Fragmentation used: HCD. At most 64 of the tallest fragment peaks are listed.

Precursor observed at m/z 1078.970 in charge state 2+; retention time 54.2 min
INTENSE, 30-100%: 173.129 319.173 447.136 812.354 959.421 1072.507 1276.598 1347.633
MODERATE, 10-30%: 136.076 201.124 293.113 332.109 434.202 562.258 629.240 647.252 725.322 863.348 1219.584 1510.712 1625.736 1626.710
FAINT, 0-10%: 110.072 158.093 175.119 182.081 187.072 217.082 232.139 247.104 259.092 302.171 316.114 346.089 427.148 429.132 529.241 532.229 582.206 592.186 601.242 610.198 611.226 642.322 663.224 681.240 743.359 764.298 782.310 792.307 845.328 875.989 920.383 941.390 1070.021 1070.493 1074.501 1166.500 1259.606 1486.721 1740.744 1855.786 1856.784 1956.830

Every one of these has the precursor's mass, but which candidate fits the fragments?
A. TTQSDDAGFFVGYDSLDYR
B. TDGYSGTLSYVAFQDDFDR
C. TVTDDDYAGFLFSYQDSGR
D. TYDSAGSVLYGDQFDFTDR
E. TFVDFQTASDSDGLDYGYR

Result: C, TVTDDDYAGFLFSYQDSGR. Compare the matched b and y ions: 1 for A, 2 for B, 20 for C, 1 for D and 1 for E.

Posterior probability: 99%
Fragment annotation: imm(Y) 136.076, y1-17 158.093, a2 173.129, y1 175.119, b2 201.124, int(TD) 217.082, y2 232.139, b3 302.171, y3 319.173, int(TDD) 332.109, int(DDD) 346.089, y4 434.202, int(TDDD) 447.136, b5 532.229, y5 562.258, b6-18 629.240, b6 647.252, y6 725.322, b7-18 792.307, y7 812.354, b8-18 863.348, y8 959.421, y9 1072.507, y10 1219.584, y11 1276.598, y12 1347.633, y14 1625.736, y15 1740.744, y16 1855.786, y16 iso1 1856.784, y17 1956.830